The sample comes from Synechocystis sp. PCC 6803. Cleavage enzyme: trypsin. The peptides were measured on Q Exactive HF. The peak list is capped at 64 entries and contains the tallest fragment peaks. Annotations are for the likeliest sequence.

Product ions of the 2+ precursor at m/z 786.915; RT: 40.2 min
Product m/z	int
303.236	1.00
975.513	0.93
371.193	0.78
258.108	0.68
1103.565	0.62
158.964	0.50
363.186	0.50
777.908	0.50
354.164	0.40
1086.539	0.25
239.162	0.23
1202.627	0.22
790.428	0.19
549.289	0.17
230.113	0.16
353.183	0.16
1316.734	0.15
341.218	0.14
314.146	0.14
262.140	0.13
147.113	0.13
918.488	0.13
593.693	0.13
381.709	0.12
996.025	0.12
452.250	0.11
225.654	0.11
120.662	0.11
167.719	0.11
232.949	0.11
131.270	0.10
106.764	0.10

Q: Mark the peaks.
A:
147.113  y1
230.113  a2
258.108  b2
262.140  y2
314.146  internal QGQ
341.218  internal LVQ
353.183  b3-H2O
354.164  b3-NH3
363.186  y3
371.193  b3
452.250  b4-H2O
549.289  y5
777.908  parent-H2O++
790.428  y7
918.488  y8
975.513  y9
1086.539  y10-NH3
1103.565  y10
1202.627  y11

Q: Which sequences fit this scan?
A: QELVQGQLQSVTDK - 99%